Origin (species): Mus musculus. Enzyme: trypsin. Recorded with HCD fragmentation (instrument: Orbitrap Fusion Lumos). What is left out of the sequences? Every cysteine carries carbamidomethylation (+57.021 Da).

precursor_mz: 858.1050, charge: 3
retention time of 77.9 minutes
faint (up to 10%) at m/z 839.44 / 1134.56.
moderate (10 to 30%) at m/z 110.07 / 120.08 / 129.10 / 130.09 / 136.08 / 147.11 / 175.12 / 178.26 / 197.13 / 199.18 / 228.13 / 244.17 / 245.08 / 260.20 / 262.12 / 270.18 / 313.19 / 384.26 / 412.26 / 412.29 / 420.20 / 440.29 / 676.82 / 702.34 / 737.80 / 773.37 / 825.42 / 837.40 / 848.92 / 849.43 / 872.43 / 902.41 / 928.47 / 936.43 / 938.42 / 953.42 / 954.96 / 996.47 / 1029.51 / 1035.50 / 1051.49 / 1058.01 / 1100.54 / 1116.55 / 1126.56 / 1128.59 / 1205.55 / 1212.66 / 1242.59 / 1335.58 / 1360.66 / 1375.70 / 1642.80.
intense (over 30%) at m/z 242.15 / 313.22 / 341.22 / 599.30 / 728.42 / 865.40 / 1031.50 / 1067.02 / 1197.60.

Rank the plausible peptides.
AGLVVAPGHQGPQYPAGDEPLEEIK - firm, 99%

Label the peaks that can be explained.
1197.60,y(11)
242.15,b(3)
1031.50,y(19)²⁺
341.22,b(4)
1067.02,y(20)²⁺
728.42,y(6)
313.22,a(4)
599.30,y(11)²⁺
136.08,imm Y
147.11,y(1)
1029.51,y(9)
110.07,imm H
129.10,y(1)-H2O
849.43,b(18)-H2O²⁺
1642.80,y(15)
1100.54,y(10)
270.18,internal GLV
1116.55,y(21)²⁺
440.29,b(5)
1375.70,b(14)
260.20,y(2)
420.20,internal PGHQ
1360.66,y(12)
412.29,a(5)
245.08,internal DE
1212.66,b(13)
130.09,y(1)-NH3
1058.01,y(20)-H2O²⁺
839.44,y(7)-H2O

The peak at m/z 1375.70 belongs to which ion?
The annotation at m/z 1375.70 is b(14), which stands for the first 14 residues (AGLVVAPGHQGPQY), charge 1+.

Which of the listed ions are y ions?
y1, y2, y6, y9, y10, y11, y12, y15, y19, y20 and y21.

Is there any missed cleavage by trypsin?
Missed sites: 0.

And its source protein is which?
Nitric oxide-associated protein 1 (Noa1, Q9JJG9), residues 276 to 300.